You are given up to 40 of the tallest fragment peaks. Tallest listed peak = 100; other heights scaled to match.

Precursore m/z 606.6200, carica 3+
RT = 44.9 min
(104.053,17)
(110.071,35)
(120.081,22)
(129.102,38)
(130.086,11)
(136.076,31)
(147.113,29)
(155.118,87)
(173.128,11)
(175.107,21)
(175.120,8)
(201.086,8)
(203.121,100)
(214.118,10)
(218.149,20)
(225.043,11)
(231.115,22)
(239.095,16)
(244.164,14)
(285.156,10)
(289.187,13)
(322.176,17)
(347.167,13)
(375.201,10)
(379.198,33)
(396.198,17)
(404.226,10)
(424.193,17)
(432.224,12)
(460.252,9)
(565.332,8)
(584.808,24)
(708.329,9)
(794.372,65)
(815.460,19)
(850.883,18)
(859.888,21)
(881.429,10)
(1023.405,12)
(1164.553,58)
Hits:
* VMTANHPDAGGSDYLAAK (confident)
PTMs: none
Calculated mass: 1816.8414 Da
Precursor error: -1.8 ppm
Explained intensity: 57%
Bond coverage: 9 of 17
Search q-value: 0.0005
Observed mass: 1816.838 Da
Fragment annotation: M immonium at 104.05 | H immonium at 110.07 | y1-H2O at 129.10 | y1-NH3 at 130.09 | Y immonium at 136.08 | y1 at 147.11 | a2 at 203.12 | y2 at 218.15 | b2 at 231.12 | y3 at 289.19 | internal TANH at 424.19 | y5 at 565.33 | y14^2+ at 708.33 | y16^2+ at 794.37 | y17-H2O^2+ at 850.88 | y17^2+ at 859.89 | y9 at 881.43 | y12 at 1164.55

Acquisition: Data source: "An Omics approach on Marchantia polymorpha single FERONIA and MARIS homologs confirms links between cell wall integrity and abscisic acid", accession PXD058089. The sample analysed here came from Marchantia polymorpha. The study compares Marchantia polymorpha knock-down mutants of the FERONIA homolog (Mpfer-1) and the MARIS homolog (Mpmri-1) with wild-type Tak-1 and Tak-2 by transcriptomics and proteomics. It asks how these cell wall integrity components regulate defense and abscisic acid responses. Sample details: run type: fraction series; material: thallus with rhizoids; pooled conditions: Tak-1, Tak-2, Mpfer-1, Mpmri-1; extract: strong cation exchange fractionation; fraction: SCX fraction 6. The proteins had been digested by trypsin. MS2 spectra: HCD, acquired on Q Exactive Plus.